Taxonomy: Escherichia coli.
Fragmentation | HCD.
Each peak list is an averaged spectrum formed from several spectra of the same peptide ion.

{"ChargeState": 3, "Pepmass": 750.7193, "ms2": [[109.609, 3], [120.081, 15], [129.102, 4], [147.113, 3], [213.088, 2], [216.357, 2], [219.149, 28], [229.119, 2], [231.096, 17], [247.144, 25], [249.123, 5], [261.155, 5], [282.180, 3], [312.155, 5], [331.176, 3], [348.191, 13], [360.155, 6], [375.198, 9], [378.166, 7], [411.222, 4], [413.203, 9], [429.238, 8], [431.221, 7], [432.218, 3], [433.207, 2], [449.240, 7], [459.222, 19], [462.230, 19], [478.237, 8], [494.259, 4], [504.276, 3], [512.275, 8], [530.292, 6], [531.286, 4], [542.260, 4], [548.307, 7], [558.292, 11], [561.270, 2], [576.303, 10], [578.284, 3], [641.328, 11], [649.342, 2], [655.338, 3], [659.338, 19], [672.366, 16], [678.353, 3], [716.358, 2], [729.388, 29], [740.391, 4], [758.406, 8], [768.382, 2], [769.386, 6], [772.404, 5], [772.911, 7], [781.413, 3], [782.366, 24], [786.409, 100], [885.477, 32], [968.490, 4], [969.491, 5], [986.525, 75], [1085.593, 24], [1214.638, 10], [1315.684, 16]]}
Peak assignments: 147.113 is y_1, 261.155 is y_2, 375.198 is y_3, 462.230 is y_4, 672.366 is y_6, 729.388 is y_7, 786.409 is y_8, 885.477 is y_9, 986.525 is y_10, 1085.593 is y_11, 1214.638 is y_12, 1315.684 is y_13, 781.413 is y_15++, 229.119 is b_2, 129.102 is y_1-H2O, 558.292 is y_5-NH3, 655.338 is y_6-NH3, 769.386 is y_8-NH3, 969.491 is y_10-NH3, 649.342 is y_13-H2O++, 772.404 is y_15-H2O++, 213.088 is int TE-H2O, 219.149 is int VF-CO, 231.096 is int TE, 247.144 is int VF, 249.123 is int FT, 348.191 is int VFT, 360.155 is int FTE-H2O, 378.166 is int FTE, 429.238 is int EVTV, 120.081 is imm F, 772.911 is y_15-H2O++ isotope
Match: EVQGM[Oxidation]KVFTEVTVGGPLSNNK
Est. probability: 0.99
Other candidates: none
Modified residues: oxidation on M5
Calculated mass: 2249.1362 Da
Share of listed intensity explained: 72%
Backbone bonds with an ion: 14 of 20
Order taken from the database: E1-V2, Q3-K6, V7-F8, P16-L17